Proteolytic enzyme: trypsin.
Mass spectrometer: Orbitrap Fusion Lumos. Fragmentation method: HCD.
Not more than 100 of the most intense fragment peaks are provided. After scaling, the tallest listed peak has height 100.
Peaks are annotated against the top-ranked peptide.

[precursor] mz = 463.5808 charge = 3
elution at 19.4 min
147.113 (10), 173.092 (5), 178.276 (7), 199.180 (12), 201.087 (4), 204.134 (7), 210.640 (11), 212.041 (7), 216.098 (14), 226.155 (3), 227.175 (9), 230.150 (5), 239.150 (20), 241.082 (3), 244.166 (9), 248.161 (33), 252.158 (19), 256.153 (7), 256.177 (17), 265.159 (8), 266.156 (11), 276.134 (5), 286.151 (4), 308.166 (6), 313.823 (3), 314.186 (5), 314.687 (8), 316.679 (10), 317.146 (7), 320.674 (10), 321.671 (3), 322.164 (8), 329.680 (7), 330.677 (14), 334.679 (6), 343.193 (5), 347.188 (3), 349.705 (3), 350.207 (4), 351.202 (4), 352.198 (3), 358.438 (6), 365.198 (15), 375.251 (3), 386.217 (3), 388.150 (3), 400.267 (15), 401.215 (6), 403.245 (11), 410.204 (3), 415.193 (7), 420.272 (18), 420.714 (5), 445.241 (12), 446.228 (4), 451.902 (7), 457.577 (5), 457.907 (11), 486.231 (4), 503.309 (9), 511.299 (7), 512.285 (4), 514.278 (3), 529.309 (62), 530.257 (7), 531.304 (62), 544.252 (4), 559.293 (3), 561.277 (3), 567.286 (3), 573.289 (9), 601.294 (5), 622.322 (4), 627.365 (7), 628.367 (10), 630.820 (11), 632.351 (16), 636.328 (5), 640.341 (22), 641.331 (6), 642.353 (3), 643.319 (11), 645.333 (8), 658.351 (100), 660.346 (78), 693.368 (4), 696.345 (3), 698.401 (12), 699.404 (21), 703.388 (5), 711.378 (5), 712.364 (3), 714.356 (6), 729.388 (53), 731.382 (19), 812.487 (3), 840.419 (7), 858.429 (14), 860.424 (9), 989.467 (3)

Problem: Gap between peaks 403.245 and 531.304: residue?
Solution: A residue mass of 128.059, that of glutamine (Q), matches the observed gap of 128.059.

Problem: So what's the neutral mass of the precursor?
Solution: 1387.721 Da, which is the difference m/z − 1.00728 multiplied by 3.

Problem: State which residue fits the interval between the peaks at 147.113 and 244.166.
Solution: That is a gap of 97.053, so it matches proline (P) (residue mass 97.053).

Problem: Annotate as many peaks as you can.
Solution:
658.351	y5
660.346	b5
529.309	y4
531.304	b4
729.388	y6
640.341	y5-18
239.150	b2-17
731.382	b6
256.177	b2
632.351	a5
400.267	y3
365.198	y6^2+
330.677	b5^2+
858.429	y7
266.156	b4^2+
643.319	b5-17
457.907	precursor-17^3+
403.245	b3
320.674	y5-18^2+
147.113	y1
573.289	b9^2+
860.424	b7
503.309	a4
244.166	y2
645.333	y10^2+
322.164	b5-17^2+
265.159	y4^2+
511.299	y4-18
840.419	y7-18
256.153	y4-18^2+
415.193	int(EER)
329.680	y5^2+
714.356	b6-17
641.331	y5-17
703.388	a6
420.714	y7-18^2+
636.328	y10-18^2+
711.378	y6-18
173.092	int(EA-28)
276.134	int(FQ)
457.577	precursor-18^3+
286.151	int(ER)
201.087	int(EA)
486.231	b8-18^2+
512.285	y4-17
712.364	y6-17
226.155	y2-18
514.278	b4-17
561.277	int(RFQE)
321.671	b5-18^2+
386.217	b3-17
567.286	y9^2+
989.467	b8
375.251	a3

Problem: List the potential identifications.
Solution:
  VRFQEAEERPK, probability 99%

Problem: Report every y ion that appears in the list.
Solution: y1, y2, y3, y4, y5, y6, y7, y9 and y10.